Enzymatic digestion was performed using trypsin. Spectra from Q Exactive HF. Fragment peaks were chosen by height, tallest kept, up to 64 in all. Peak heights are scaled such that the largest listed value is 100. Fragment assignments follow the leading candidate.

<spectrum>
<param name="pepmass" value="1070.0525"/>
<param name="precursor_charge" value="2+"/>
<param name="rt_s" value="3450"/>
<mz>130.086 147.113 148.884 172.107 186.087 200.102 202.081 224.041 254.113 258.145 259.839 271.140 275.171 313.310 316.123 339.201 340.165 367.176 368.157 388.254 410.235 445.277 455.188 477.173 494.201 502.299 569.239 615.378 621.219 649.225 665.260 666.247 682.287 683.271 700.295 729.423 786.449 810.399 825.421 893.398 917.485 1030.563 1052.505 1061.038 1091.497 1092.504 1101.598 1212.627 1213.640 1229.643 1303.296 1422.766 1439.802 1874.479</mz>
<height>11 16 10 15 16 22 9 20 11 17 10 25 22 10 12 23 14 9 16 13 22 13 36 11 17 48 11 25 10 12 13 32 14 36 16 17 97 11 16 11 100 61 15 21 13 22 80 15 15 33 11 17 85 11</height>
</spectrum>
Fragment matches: 130.086 [y1-NH3], 147.113 [y1], 172.107 [a2], 186.087 [internal-AN], 200.102 [b2], 202.081 [internal-NS], 254.113 [b3-NH3], 258.145 [y2-NH3], 271.140 [b3], 275.171 [y2], 316.123 [internal-NSGG], 339.201 [internal-PLQ], 367.176 [b4-H2O], 368.157 [b4-NH3], 388.254 [y3], 445.277 [y4], 455.188 [b5-NH3], 502.299 [y5], 569.239 [b7-NH3], 615.378 [y6], 682.287 [b8-H2O], 683.271 [b8-NH3], 700.295 [b8], 729.423 [y7], 786.449 [y8], 893.398 [b10-NH3], 917.485 [y9], 1030.563 [y10], 1061.038 [prec-H2O 2+], 1092.504 [b12-NH3], 1101.598 [y11], 1212.627 [y12-NH3], 1213.640 [y12-NH3 isotope], 1229.643 [y12], 1422.766 [y14-NH3], 1439.802 [y14]
Potential peptides:
* QAANSGGNPLQAIMGNLGGLQK | 99%
Molecular formula: C89H151N29O30S
Calculated monoisotopic mass: 2138.0902 Da
Error: +0.1 ppm
Matched intensity: 80%
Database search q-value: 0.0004
Observed mass: 2138.090 Da
Order taken from the database: Q1-A2, N4-N8, P9-L10